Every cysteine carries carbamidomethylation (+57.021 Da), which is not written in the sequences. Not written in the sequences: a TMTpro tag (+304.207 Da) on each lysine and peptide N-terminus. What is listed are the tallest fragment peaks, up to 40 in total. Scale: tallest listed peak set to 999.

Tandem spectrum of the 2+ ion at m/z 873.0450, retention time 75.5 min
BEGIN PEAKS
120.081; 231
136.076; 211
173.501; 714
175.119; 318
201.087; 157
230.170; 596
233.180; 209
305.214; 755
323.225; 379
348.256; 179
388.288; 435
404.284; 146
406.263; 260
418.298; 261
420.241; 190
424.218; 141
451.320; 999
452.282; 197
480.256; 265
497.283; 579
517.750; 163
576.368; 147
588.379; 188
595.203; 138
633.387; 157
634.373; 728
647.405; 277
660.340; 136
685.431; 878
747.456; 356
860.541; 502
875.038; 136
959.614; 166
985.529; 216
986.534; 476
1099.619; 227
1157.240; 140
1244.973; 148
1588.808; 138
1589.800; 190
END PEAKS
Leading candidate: TLDLLVTPHK
Confidence: confident
Intensity explained: 38%; Cleavages seen: 8 of 9; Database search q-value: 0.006; Measured neutral mass: 1744.075 Da; Stretches of unproven order: L2-D3
Interpreted peaks:
ion	m/z
cleaved tag	305.214
b1	406.263
y1	451.320
y2	588.379
b3	634.373
y3	685.431
b4	747.456
b5	860.541
b6	959.614

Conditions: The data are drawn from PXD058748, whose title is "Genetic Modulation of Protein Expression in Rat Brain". The sample was prepared from Rattus norvegicus. The digest was prepared with trypsin. The peptide ions were fragmented by HCD; the mass spectrometer was Orbitrap Fusion.